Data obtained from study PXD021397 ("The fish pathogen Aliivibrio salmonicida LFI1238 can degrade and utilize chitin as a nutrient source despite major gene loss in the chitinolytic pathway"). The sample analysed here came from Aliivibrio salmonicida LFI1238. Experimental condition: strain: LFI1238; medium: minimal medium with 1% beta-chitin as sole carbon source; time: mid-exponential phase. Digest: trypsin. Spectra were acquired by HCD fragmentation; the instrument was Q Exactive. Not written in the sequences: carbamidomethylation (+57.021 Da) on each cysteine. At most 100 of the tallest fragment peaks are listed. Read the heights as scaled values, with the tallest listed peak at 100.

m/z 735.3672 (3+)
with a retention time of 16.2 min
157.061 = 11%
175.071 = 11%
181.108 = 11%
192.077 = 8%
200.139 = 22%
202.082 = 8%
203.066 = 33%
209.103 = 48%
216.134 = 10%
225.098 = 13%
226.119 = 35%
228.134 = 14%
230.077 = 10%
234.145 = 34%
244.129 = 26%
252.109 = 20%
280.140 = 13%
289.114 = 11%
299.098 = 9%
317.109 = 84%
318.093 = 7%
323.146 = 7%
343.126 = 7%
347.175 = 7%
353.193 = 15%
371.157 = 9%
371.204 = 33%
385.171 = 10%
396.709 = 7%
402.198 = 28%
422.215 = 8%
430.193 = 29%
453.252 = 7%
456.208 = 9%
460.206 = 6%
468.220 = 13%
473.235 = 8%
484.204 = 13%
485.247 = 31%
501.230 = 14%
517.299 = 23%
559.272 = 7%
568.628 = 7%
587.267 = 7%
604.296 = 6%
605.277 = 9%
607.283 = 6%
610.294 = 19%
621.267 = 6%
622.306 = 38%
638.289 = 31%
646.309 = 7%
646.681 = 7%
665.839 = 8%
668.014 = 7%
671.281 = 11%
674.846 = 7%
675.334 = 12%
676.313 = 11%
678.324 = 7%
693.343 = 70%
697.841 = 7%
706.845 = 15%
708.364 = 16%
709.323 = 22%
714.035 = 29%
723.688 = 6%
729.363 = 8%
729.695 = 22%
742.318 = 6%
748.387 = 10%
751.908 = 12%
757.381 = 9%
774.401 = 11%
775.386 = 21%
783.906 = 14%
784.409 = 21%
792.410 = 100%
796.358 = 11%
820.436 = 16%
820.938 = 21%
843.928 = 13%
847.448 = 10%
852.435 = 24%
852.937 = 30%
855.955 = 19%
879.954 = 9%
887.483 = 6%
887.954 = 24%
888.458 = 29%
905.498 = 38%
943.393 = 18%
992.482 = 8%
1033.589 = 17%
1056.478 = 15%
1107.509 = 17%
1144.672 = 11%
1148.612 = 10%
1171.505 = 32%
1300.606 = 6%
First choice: SDNLAHASM[Oxidation]IDKIVAHNHSK
Estimated confidence: 99%
Also possible: none
PTMs: oxidation on M9 | Mass error: -0.3 ppm | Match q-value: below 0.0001 | From protein: FAD assembly factor SdhE (VSAL_I2534, B6EKN8) | Protein positions: 65-84 | Species: Aliivibrio salmonicida | Order not fixed by the main ion series: S1-D2, S19-K20
Peak assignments: y7 = 792.410, b3 = 317.109, y6 = 693.343, internal AH = 209.103, y5 = 622.306, y8 = 905.498, y2 = 234.145, b2 = 203.066, y3 = 371.204, b11 = 1171.505, y4 = 485.247, b6 = 638.289, y15++ isotope = 852.937, y16++ isotope = 888.458, p-CH4SO+++ = 714.035, b4 = 430.193, a4 = 402.198, internal DK = 244.129, y16++ = 887.954, y15++ = 852.435, y9++ = 517.299, b7 = 709.323, p-NH3+++ = 729.695, internal NL-CO = 200.139, y15-CH4SO++ isotope = 820.938, y7-NH3 = 775.386, y14++ isotope = 784.409, internal HN = 252.109, y16-CH4SO++ = 855.955, a6 = 610.294, b9 = 943.393, y9 = 1033.589, b11-CH4SO = 1107.509, y15-CH4SO++ = 820.436, b13++ = 706.845, b10 = 1056.478, y3-H2O = 353.193, b5 = 501.230, internal NL = 228.134, y14++ = 783.906, b5-NH3 = 484.204, internal AHA = 280.140, internal HS = 225.098, y4-NH3 = 468.220, y15-NH3++ = 843.928, y6-H2O = 675.334, y14-CH4SO++ = 751.908, y6-NH3 = 676.313, b8 = 796.358, y7-H2O = 774.401, a3 = 289.114, a2 = 175.071, internal AH-CO = 181.108, y2-H2O = 216.134, internal DN = 230.077, y10 = 1148.612, y13++ = 748.387, b3-H2O = 299.098, y5-NH3 = 605.277, a5 = 473.235, p-H2O+++ = 729.363, internal DN-CO = 202.082, internal VAHN = 422.215, b10-CH4SO = 992.482, y6++ = 347.175, internal AHN = 323.146, b13-H2O++ = 697.841, y8++ = 453.252, y7++ = 396.709, y18+++ = 668.014, y8-H2O = 887.483, internal AHNH = 460.206, b6-NH3 = 621.267, y5-H2O = 604.296